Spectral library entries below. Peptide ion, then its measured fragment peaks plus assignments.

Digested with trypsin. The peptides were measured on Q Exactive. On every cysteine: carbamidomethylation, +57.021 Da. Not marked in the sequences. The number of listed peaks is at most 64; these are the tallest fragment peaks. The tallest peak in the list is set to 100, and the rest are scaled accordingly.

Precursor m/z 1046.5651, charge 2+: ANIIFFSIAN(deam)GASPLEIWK
147.11	22	y1
159.09	22	W immonium
175.12	30	?
186.09	85	b2
210.03	74	?
211.15	16	internal PL
243.13	24	internal LE
246.16	15	?
272.17	25	?
283.14	15	?
299.17	95	b3
333.19	27	y2
340.19	27	internal PLE
412.26	17	b4
510.29	33	?
559.33	29	b5
597.83	20	?
668.36	20	?
785.47	30	y6
866.42	21	?
872.49	20	y7
990.03	25	?
1000.55	32	y9
1082.46	23	?
1115.58	32	y10
1186.61	100	y11
1223.61	26	?
1327.70	30	?
1386.73	28	y13
1398.73	57	?
1469.76	72	?
1534.82	23	?
Assignment confidence: 90%